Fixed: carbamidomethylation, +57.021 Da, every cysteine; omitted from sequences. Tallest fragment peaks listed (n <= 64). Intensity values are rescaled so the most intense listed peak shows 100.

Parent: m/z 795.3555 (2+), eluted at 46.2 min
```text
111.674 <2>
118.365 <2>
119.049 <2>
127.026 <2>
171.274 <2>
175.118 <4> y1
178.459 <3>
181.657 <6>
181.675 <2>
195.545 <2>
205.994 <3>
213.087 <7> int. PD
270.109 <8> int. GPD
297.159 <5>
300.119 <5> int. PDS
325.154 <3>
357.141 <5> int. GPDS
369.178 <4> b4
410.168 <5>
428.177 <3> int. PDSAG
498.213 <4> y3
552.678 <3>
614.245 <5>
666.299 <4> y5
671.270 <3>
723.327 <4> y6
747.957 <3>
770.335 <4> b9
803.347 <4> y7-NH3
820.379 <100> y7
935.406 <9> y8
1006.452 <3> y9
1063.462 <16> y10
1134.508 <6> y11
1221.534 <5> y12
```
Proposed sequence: VGPDSAGADPGPACYR - very high, 99%
Molecular formula: C66H100N20O24S | Calculated mass: 1588.6940 Da | Precursor error: +1.5 ppm | Bonds covered: 10 of 15 | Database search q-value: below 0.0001 | Protein's organism: Mycobacterium tuberculosis | Precursor neutral mass: 1588.696 Da | Order taken from the database: V1-D4, P12-A13, C14-Y15

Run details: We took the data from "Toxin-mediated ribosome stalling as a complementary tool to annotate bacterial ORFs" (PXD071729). Species: Mycobacterium tuberculosis H37Rv. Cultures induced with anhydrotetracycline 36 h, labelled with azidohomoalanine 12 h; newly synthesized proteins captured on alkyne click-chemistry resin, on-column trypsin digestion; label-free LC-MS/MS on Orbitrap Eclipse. Proteins were subjected to digestion with trypsin. The instrument in this experiment was Orbitrap Eclipse.